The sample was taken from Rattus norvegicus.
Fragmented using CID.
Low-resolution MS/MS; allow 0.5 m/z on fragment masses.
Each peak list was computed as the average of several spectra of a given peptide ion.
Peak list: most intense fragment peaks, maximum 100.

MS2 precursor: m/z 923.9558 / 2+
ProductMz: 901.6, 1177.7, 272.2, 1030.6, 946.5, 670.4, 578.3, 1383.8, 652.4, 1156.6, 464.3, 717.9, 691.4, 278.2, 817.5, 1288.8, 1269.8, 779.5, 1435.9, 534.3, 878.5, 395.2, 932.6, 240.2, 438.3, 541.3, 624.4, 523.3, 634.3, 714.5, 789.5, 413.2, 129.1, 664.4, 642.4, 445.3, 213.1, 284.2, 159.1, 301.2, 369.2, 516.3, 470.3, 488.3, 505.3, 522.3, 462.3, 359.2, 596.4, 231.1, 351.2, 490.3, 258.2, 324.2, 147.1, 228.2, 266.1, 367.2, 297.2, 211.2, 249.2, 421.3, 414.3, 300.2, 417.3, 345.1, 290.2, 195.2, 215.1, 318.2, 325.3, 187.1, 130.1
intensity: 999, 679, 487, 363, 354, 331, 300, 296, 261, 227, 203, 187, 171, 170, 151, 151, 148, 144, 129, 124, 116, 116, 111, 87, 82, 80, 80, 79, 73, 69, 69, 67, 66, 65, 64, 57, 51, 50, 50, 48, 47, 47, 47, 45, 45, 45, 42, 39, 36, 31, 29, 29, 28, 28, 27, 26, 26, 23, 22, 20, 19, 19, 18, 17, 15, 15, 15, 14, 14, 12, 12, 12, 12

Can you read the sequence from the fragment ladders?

Converting the precursor at m/z 923.9558 (2+) to neutral mass gives 1845.897 Da.

From the C-terminus, the y series, with water plus one proton (19.018) as its origin:
y1 147.1: +128.1 = K/Q
y2 278.2: +131.1 = M
y3 464.3: +186.1 = W
y4 578.3: +114.0 = N
y5 691.4: +113.1 = L/I
y7 901.6: +210.2 = a gap that fits L/I + P (order open)
y8 1030.6: +129.0 = E
y9 1177.7: +147.1 = F
Subtracting the last y ion from MH+: 669.2 = unidentified residues

For the b series, read from the N-terminus and start from a proton (1.007):
b? 284.2: +283.2 = a gap that fits P + W (order open)
b? 413.2: +129.0 = E
b? 541.3: +128.1 = K/Q
b? 670.4: +129.1 = E
b? 817.5: +147.1 = F
b? 946.5: +129.0 = E
b? 1156.6: +210.1 = a gap that fits L/I + P (order open)
b? 1269.8: +113.2 = L/I
b? 1383.8: +114.0 = N
Delta mass, final b ion to full peptide (MH+ minus water): 445.1 = unidentified residues

Result: [283.2 Da]E(K/Q)EFE[210.1 Da]LNWM(K/Q), incomplete where a mass is shown. Each L may be isoleucine.

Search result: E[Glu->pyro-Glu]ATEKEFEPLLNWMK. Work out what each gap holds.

E[Glu->pyro-Glu]AT accounts for the 283.2 gap (calc. 283.117).
PL accounts for the 210.1 gap (calc. 210.137).
The peptide's calculated mass is 1845.897 Da.

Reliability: almost certain, 98%
Assigned peaks: [(147.1, "y1"), (278.2, "y2"), (464.3, "y3"), (578.3, "y4"), (691.4, "y5"), (901.6, "y7"), (1030.6, "y8"), (1177.7, "y9"), (717.9, "y11++"), (284.2, "b3"), (413.2, "b4"), (541.3, "b5"), (670.4, "b6"), (817.5, "b7"), (946.5, "b8"), (1156.6, "b10"), (1269.8, "b11"), (1383.8, "b12"), (129.1, "y1-H2O"), (1288.8, "y10-H2O"), (266.1, "b3-H2O"), (395.2, "b4-H2O"), (523.3, "b5-H2O"), (652.4, "b6-H2O"), (642.4, "a6"), (789.5, "a7"), (159.1, "W immonium"), (414.3, "b4 iso1")]